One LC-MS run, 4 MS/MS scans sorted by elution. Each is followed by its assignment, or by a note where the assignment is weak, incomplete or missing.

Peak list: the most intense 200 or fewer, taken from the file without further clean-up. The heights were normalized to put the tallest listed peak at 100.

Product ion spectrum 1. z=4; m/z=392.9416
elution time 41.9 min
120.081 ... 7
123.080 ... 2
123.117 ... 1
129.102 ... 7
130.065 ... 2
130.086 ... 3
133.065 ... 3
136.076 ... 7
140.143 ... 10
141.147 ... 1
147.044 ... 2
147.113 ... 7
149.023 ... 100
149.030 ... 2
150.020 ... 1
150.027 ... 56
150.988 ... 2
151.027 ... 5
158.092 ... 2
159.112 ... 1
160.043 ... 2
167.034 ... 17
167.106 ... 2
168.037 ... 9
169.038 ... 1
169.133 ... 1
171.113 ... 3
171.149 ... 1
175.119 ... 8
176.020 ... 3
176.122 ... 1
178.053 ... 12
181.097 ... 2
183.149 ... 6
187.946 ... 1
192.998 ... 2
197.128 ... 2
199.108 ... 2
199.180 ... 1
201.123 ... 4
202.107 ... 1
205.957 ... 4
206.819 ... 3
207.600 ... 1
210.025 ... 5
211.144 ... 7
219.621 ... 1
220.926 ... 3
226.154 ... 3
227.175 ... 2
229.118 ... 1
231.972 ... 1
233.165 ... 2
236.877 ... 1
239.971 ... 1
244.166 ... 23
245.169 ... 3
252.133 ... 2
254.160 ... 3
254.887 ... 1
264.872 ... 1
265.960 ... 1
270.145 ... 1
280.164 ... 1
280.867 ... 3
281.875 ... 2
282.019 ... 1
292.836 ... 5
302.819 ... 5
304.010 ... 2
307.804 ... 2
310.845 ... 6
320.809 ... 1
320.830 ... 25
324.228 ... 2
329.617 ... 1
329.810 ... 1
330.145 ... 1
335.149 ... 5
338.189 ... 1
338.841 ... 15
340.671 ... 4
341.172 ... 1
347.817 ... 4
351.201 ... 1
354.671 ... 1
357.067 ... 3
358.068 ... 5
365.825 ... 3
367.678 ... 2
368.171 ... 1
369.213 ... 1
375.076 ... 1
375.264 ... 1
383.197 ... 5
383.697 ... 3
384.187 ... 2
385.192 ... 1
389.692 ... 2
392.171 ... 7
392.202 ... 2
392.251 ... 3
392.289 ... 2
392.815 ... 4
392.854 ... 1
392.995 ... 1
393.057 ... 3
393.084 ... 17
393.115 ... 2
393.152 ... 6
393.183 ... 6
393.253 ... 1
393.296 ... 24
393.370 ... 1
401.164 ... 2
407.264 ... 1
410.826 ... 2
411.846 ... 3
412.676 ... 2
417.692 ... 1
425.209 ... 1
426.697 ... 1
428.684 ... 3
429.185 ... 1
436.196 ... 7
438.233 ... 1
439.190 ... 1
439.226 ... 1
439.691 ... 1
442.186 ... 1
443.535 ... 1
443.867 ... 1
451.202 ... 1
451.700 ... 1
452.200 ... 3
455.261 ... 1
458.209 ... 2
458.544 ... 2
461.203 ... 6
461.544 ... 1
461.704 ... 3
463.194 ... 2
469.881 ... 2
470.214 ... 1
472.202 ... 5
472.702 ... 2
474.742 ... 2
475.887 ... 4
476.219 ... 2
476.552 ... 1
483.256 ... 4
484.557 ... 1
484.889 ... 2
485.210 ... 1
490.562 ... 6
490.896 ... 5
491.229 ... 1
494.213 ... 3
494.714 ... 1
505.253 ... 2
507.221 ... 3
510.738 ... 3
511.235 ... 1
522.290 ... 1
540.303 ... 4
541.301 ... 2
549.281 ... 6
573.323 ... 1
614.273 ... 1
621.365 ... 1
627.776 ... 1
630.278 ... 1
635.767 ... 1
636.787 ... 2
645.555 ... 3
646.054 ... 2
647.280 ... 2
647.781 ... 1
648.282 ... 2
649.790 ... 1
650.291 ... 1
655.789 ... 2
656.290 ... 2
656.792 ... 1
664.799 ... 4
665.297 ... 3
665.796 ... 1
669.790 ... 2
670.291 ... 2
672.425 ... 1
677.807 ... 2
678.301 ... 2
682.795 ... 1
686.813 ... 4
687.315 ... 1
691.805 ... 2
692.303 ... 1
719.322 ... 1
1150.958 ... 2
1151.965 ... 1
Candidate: VPTANVSVVDLTC[+57.0215]R, carrying a calcium ion in place of two protons (+37.947 Da) at an undetermined site (confidence 0.40); alternatively another sequence or form (confidence 0.60)
Explained peaks: 158.092 y_1-NH3; 169.133 a_2; 175.119 y_1; 176.122 y_1 iso1; 197.128 b_2; 280.164 b_3-H2O; 335.149 y_2; 351.201 b_4-H2O; 368.171 y_13++++; 369.213 b_4; 401.164 y_6++; 436.196 y_3; 442.186 y_7-NH3++; 455.261 a_5; 483.256 b_5; 485.210 y_8-H2O++; 494.213 y_8++; 494.714 y_8++ iso1; 549.281 y_4; 627.776 y_11-NH3++; 677.807 y_12-H2O++; 686.813 y_12++; 687.315 y_12++ iso1

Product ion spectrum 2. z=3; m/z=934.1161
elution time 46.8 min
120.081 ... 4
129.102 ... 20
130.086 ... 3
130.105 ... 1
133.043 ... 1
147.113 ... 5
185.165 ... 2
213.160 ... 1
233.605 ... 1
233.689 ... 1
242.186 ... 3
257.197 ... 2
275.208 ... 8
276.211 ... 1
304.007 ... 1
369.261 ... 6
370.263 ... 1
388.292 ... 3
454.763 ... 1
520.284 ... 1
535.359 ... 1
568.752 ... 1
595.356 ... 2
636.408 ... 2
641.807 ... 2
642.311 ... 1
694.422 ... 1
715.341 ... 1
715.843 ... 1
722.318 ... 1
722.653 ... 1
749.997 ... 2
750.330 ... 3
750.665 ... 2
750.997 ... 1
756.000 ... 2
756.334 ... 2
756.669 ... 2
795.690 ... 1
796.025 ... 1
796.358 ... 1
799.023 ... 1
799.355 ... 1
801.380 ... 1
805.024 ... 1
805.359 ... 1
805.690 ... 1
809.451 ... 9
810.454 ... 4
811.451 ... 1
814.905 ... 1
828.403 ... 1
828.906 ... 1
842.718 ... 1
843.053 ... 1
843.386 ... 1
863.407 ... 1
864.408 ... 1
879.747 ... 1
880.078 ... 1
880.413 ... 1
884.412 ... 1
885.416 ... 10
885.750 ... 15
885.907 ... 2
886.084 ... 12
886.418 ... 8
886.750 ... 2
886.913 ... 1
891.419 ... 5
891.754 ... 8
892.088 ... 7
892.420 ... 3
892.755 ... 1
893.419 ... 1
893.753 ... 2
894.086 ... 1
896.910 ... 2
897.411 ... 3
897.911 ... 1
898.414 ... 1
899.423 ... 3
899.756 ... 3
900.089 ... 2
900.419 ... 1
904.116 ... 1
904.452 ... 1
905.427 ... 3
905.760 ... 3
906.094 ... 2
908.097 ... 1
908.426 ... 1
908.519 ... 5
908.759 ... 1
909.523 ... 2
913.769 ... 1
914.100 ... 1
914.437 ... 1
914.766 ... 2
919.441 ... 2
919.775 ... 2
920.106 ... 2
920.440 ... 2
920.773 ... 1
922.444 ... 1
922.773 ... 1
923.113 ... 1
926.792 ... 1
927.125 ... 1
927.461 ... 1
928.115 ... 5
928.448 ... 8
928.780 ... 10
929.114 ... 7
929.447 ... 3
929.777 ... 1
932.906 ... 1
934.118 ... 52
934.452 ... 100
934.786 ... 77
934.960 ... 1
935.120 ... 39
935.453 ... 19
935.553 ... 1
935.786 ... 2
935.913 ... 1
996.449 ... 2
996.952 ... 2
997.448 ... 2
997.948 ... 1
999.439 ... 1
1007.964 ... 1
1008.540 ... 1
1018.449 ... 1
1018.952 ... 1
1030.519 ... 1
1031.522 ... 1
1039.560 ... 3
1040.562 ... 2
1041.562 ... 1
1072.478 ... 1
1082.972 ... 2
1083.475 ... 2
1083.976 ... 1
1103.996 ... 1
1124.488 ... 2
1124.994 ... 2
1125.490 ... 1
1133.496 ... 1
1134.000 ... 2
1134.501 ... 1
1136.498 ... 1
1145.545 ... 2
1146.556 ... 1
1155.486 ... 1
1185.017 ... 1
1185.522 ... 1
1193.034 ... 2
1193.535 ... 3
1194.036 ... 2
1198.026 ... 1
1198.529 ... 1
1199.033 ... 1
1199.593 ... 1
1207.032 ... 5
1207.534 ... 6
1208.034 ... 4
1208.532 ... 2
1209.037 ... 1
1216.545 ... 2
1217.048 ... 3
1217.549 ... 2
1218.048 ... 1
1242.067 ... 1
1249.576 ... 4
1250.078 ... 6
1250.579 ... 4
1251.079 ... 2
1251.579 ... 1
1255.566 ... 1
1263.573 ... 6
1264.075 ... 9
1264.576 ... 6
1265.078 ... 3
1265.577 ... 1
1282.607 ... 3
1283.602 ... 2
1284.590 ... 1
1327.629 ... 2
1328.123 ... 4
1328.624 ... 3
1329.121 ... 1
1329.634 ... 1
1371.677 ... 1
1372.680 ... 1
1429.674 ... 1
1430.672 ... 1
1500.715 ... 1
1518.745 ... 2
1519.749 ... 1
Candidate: LVRPEVDVMC[+57.0215]TAFHDNEETFLKK + a sodium ion in place of a proton (+21.982 Da) (site open) (confidence 0.90)
Explained peaks: 120.081 immonium F; 129.102 y_1-H2O; 130.086 y_1-NH3; 130.105 y_1-H2O iso1; 133.043 immonium C(cam); 147.113 y_1; 185.165 a_2; 213.160 b_2; 242.186 int. LK; 257.197 y_2-H2O; 275.208 y_2; 276.211 y_2 iso1; 369.261 b_3; 370.263 b_3 iso1; 388.292 y_3; 454.763 b_8++; 520.284 b_9++; 535.359 y_4; 595.356 b_5; 636.408 y_5; 641.807 y_10++; 642.311 y_10++ iso1; 694.422 b_6; 715.341 y_11++; 715.843 y_11++ iso1; 801.380 y_13++; 809.451 b_7; 810.454 b_7 iso1; 811.451 b_7 iso2; 828.403 b_14++; 828.906 b_14++ iso1; 863.407 y_21+++; 908.519 b_8; 909.523 b_8 iso1; 928.115 precursor-H2O+++; 928.448 precursor-H2O+++ iso1; 928.780 precursor-H2O+++ iso2; 929.114 precursor-H2O+++ iso3; 934.118 precursor+++; 934.452 precursor+++ iso1; 934.786 precursor+++ iso2; 935.120 precursor+++ iso3; 996.449 y_16++; 996.952 y_16++ iso1; 997.448 y_16++ iso2; 997.948 y_16++ iso3; 1018.449 b_17++; 1018.952 b_17++ iso1; 1030.519 y_8; 1031.522 y_8 iso1; 1039.560 b_9; 1040.562 b_9 iso1; 1041.562 b_9 iso2; 1082.972 b_18++; 1083.475 b_18++ iso1; 1083.976 b_18++ iso2; 1124.488 b_19-H2O++; 1124.994 b_19-H2O++ iso1; 1125.490 b_19-H2O++ iso2; 1133.496 b_19++; 1134.000 b_19++ iso1; 1134.501 b_19++ iso2; 1145.545 y_9; 1146.556 y_9 iso1; 1198.026 b_20-H2O++; 1198.529 b_20-H2O++ iso1; 1199.033 b_20-H2O++ iso2; 1199.593 b_10; 1207.032 b_20++; 1207.534 b_20++ iso1; 1208.034 b_20++ iso2; 1208.532 b_20++ iso3; 1216.545 y_20++; 1217.048 y_20++ iso1; 1217.549 y_20++ iso2; 1218.048 y_20++ iso3; 1263.573 b_21++; 1264.075 b_21++ iso1; 1264.576 b_21++ iso2; 1265.078 b_21++ iso3; 1282.607 y_10; 1283.602 y_10 iso1; 1327.629 b_22++; 1328.123 b_22++ iso1; 1328.624 b_22++ iso2; 1329.121 b_22++ iso3; 1371.677 b_12; 1372.680 b_12 iso1; 1429.674 y_11; 1430.672 y_11 iso1; 1500.715 y_12; 1518.745 b_13; 1519.749 b_13 iso1

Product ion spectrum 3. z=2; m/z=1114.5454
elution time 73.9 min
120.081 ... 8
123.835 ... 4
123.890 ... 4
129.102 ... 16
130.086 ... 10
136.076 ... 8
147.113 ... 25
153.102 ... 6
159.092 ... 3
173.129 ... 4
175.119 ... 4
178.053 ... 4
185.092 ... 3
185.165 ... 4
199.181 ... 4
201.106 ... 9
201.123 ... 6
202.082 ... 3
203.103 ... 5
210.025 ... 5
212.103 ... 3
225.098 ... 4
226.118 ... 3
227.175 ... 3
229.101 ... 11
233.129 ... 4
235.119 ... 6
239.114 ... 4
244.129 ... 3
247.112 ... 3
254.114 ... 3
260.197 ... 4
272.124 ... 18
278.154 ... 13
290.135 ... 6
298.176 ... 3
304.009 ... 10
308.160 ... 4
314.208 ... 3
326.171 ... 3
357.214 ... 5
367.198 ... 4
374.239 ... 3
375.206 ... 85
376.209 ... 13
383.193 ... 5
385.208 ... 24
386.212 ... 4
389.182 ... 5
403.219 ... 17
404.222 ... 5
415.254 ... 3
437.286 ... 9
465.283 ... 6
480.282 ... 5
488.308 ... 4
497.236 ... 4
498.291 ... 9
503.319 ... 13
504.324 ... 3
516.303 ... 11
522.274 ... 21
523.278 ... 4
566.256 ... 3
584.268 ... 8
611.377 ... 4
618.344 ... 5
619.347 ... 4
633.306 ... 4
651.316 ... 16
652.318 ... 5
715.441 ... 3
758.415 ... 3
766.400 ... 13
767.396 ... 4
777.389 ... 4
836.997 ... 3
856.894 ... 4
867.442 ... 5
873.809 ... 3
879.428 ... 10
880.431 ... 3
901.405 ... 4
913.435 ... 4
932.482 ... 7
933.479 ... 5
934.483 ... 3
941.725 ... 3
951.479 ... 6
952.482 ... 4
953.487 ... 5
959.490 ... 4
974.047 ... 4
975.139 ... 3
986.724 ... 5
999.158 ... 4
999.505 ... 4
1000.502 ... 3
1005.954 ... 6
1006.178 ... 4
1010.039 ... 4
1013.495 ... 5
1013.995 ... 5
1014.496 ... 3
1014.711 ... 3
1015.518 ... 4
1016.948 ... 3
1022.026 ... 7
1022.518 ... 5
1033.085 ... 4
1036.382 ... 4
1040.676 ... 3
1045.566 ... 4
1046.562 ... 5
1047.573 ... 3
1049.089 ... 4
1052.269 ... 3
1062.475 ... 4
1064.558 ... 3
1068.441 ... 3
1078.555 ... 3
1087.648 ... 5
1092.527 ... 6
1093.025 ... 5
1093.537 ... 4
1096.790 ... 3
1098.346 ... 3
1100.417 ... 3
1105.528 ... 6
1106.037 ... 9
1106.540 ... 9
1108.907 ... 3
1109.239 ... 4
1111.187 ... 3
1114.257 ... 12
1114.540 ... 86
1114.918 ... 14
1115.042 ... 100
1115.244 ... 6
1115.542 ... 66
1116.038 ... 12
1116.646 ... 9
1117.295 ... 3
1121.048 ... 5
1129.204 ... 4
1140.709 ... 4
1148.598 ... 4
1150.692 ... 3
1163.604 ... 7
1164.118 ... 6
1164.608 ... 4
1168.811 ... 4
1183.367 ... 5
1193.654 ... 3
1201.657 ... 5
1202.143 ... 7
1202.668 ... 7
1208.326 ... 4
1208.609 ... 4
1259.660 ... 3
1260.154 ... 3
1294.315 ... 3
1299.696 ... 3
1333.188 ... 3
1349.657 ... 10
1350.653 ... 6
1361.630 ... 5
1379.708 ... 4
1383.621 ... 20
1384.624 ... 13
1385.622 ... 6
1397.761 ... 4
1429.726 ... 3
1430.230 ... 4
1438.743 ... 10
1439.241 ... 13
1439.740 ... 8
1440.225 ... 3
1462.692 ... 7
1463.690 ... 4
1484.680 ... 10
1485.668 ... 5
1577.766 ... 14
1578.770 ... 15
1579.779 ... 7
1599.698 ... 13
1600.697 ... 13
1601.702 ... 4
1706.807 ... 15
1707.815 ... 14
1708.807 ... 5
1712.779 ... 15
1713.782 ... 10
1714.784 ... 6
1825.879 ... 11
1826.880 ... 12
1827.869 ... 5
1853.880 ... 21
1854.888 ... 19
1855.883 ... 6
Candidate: TTSLILDTPQAADLDEFPMK + a sodium ion in place of a proton (+21.982 Da) (site open) (confidence 0.90)
Explained peaks: 120.081 immonium F; 129.102 y_1-H2O; 130.086 y_1-NH3; 147.113 y_1; 173.129 int. SL-CO; 185.092 b_2-H2O; 199.181 int. LI-CO; 201.106 int. PM-CO; 201.123 int. SL; 203.103 b_2; 226.118 int. PQ; 227.175 int. LI; 229.101 int. PM; 272.124 b_3-H2O; 278.154 y_2; 290.135 b_3; 314.208 int. SLI; 375.206 y_3; 376.209 y_3 iso1; 385.208 b_4-H2O; 386.212 b_4-H2O iso1; 403.219 b_4; 404.222 b_4 iso1; 415.254 int. TSLI; 488.308 a_5; 498.291 b_5-H2O; 516.303 b_5; 522.274 y_4; 523.278 y_4 iso1; 611.377 b_6-H2O; 633.306 y_5-H2O; 651.316 y_5; 652.318 y_5 iso1; 766.400 b_7; 767.396 b_7 iso1; 856.894 y_15++; 867.442 b_8; 879.428 y_7; 880.431 y_7 iso1; 913.435 y_16++; 1013.495 y_18++; 1013.995 y_18++ iso1; 1014.496 y_18++ iso2; 1105.528 precursor-H2O++; 1106.037 precursor-H2O++ iso1; 1106.540 precursor-H2O++ iso2; 1114.540 precursor++; 1115.042 precursor++ iso1; 1115.542 precursor++ iso2; 1116.038 precursor++ iso3; 1349.657 b_13; 1350.653 b_13 iso1; 1361.630 y_12; 1462.692 y_13; 1463.690 y_13 iso1; 1577.766 b_15; 1578.770 b_15 iso1; 1579.779 b_15 iso2; 1599.698 y_14; 1600.697 y_14 iso1; 1601.702 y_14 iso2; 1706.807 b_16; 1707.815 b_16 iso1; 1708.807 b_16 iso2; 1712.779 y_15; 1713.782 y_15 iso1; 1714.784 y_15 iso2; 1825.879 y_16; 1826.880 y_16 iso1; 1827.869 y_16 iso2; 1853.880 b_17; 1854.888 b_17 iso1; 1855.883 b_17 iso2

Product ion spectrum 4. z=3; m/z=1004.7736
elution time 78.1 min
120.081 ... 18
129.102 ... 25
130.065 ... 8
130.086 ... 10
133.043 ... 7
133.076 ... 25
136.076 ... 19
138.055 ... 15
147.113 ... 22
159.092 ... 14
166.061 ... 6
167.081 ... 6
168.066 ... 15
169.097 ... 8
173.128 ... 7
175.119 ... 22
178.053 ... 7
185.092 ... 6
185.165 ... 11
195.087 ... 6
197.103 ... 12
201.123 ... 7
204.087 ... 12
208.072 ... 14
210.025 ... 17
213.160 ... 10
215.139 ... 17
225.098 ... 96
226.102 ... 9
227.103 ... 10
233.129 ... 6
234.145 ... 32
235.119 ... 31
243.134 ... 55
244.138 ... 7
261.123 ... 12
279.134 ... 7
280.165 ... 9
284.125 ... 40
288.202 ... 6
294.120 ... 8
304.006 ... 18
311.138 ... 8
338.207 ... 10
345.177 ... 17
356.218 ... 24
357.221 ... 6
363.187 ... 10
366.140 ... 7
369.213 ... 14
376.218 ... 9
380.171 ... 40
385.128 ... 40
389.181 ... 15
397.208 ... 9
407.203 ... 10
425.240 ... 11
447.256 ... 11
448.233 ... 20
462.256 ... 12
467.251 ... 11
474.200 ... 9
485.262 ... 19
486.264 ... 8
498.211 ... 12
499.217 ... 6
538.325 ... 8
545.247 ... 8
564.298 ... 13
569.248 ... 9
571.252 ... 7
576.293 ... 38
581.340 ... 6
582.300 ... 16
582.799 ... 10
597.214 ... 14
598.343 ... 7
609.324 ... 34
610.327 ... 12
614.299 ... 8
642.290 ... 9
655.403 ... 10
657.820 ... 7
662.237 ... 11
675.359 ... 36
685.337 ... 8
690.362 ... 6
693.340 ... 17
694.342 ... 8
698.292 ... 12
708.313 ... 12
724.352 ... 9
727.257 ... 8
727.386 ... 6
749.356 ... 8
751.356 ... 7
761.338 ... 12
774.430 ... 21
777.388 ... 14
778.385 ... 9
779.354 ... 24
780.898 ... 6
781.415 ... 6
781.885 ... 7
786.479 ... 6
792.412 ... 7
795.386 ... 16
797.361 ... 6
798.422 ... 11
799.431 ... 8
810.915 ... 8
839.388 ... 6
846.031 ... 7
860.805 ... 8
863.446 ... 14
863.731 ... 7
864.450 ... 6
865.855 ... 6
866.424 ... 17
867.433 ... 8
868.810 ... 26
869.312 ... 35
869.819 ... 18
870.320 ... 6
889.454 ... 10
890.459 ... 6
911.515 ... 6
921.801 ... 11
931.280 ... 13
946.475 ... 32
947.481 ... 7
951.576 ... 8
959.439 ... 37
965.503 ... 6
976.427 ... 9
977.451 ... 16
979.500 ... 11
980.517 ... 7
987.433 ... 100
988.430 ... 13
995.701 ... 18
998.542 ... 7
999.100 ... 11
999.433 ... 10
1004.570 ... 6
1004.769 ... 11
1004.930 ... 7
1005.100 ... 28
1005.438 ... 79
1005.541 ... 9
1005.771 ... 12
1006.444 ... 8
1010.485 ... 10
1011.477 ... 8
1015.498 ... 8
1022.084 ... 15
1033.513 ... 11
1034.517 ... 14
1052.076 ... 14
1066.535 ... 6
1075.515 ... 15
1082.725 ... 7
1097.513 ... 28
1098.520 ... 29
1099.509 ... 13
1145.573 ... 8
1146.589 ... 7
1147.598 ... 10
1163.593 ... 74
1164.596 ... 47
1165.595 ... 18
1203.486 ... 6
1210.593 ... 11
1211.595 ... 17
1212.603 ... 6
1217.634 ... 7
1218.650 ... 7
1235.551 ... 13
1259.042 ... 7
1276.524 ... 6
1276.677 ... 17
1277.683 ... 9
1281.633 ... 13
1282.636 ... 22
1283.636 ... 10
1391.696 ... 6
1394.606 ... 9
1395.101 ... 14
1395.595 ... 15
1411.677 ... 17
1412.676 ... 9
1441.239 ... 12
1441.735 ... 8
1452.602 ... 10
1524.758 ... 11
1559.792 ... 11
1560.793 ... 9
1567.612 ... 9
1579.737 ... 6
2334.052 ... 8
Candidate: SHC[+57.0215]IAEVENDEMPADLPSLAADFVESK + a potassium ion in place of a proton (+37.956 Da) (site open) (confidence 0.90)
Explained peaks: 120.081 immonium F; 129.102 y_1-H2O; 130.086 y_1-NH3; 133.043 immonium C(cam); 147.113 y_1; 197.103 a_2; 225.098 b_2; 226.102 b_2 iso1; 234.145 y_2; 284.125 int. PAD; 345.177 y_3-H2O; 363.187 y_3; 369.213 int. PSLA; 385.128 b_3; 397.208 int. PADL; 462.256 y_4; 474.200 int. C[+57.0215]IAE; 498.211 b_4; 499.217 b_4 iso1; 569.248 b_5; 582.300 y_11++; 582.799 y_11++ iso1; 597.214 b_10++; 609.324 y_5; 610.327 y_5 iso1; 698.292 b_6; 724.352 y_6; 727.257 b_12++; 779.354 b_7-H2O; 795.386 y_7; 797.361 b_7; 866.424 y_8; 867.433 y_8 iso1; 868.810 b_15++; 869.312 b_15++ iso1; 869.819 b_15++ iso2; 870.320 b_15++ iso3; 959.439 y_18-NH3++; 979.500 y_9; 999.100 precursor-NH3+++; 999.433 precursor-NH3+++ iso1; 1004.769 precursor+++; 1005.100 precursor+++ iso1; 1005.438 precursor+++ iso2; 1005.771 precursor+++ iso3; 1066.535 y_10; 1145.573 y_11-H2O; 1163.593 y_11; 1164.596 y_11 iso1; 1165.595 y_11 iso2; 1276.677 y_12; 1277.683 y_12 iso1; 1391.696 y_13; 1394.606 y_25++; 1395.101 y_25++ iso1; 1395.595 y_25++ iso2; 1559.792 y_15; 1560.793 y_15 iso1

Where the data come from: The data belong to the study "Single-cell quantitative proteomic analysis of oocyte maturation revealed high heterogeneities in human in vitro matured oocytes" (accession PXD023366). The biological material was derived from Homo sapiens. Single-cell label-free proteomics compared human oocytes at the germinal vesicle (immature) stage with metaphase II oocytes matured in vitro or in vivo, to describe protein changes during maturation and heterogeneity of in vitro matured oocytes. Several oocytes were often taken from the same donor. Sample details: material: oocyte (single cell); time: metaphase II; treatment: in vivo maturation. Digest: trypsin. The fragmentation method was HCD, and the measurements were made on Q Exactive HF.